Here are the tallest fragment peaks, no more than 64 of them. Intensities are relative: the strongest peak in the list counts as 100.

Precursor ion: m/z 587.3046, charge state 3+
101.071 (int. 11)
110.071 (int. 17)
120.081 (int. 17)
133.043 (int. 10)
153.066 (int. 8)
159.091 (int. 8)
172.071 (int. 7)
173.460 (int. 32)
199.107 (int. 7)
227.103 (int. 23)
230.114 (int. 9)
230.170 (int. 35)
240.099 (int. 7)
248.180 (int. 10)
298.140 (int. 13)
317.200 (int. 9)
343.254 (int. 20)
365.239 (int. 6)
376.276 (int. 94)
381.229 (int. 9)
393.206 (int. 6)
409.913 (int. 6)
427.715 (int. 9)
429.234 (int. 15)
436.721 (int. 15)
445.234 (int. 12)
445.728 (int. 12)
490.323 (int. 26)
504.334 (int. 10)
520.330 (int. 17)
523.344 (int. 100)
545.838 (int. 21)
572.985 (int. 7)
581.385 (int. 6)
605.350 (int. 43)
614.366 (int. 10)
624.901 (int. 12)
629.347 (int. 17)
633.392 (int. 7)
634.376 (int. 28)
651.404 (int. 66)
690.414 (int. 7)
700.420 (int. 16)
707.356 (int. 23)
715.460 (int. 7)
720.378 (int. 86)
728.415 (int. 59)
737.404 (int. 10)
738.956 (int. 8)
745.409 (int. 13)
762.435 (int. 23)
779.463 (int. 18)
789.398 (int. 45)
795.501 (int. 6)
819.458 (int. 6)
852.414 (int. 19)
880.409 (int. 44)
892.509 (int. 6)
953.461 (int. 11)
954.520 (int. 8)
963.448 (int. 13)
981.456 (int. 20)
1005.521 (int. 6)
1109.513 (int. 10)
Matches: {"(tmt)-LFDDC(cam)TQQFK(tmt)": "99%"}
PTMs: a TMT 6/10/11-plex tag on the N-terminus, carbamidomethylation on C5 and a TMT 6/10/11-plex tag on K10
Calculated monoisotopic mass: 1758.9017 Da
Mass error: -5.5 ppm
Explained intensity: 56%
Precursor neutral mass: 1758.892 Da
Order taken from the database: none
Peaks accounted for: 101.07 is imm Q; 120.08 is imm F; 133.04 is imm C(cam); 230.11 is int TQ; 230.17 is cleaved tag; 343.25 is b_1; 376.28 is y_1; 490.32 is b_2; 523.34 is y_2; 605.35 is b_3; 633.39 is y_3-H2O; 634.38 is y_3-NH3; 651.40 is y_3; 720.38 is b_4; 762.44 is y_4-NH3; 779.46 is y_4; 852.41 is a_5; 880.41 is b_5; 953.46 is a_6; 963.45 is b_6-H2O; 981.46 is b_6; 1109.51 is b_7

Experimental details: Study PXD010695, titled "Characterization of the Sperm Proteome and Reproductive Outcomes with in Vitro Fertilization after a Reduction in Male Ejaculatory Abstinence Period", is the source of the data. Derived from Homo sapiens. The peptides come from proteins digested with trypsin. The peptide ions were fragmented by HCD; the mass spectrometer was Orbitrap Fusion.